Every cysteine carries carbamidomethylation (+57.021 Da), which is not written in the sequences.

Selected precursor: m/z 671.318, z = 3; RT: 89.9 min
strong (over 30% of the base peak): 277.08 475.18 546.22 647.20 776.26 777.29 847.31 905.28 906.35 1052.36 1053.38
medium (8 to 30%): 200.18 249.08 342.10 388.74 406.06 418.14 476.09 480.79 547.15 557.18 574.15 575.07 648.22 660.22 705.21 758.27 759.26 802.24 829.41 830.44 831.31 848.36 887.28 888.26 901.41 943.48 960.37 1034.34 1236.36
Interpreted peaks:
- y7²⁺ or b7²⁺, 388.74
- y3, 418.14
- y4, 475.18
- y4 isotope, 476.09
- b9²⁺, 480.79
- y5, 546.22
- y5 isotope, 547.15
- b5-H2O or y10-H2O²⁺, 574.15
- y6, 647.20
- y6 isotope, 648.22
- b6, 705.21
- b7-H2O or y7-H2O, 758.27
- y7 or b7, 776.26
- b8, 847.31
- b8 isotope, 848.36
- y8-H2O, 887.28
- y8, 905.28
- y8 isotope, 906.35
- b9, 960.37
- y9-H2O, 1034.34
- y9, 1052.36
- y9 isotope, 1053.38
- y11 or b11, 1236.36
Peptide call: EGYNQIAAIFEETAGNER
Reliability: 99%
Runners-up: none found
Modified residues: none
Chemical formula: C86H130N24O32
Calculated monoisotopic mass: 2010.9283 Da
Cleavages seen: 8 of 17
Source protein: Rubredoxin (HMPREF0389_01209, D6GSX2)
Measured neutral mass: 2010.932 Da
Order not fixed by the main ion series: E1-I6, N16-R18

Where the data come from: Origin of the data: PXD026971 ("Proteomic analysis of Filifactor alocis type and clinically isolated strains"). The sample analysed here came from Filifactor alocis. Experimental condition: material: cells; medium: fastidious anaerobe agar; time: 3 days; extract: tryptic digest (PreOmics iST). Proteins were subjected to digestion with trypsin. Setup: Orbitrap Fusion, HCD. Fragment masses are of low resolution, good to about 0.5 m/z.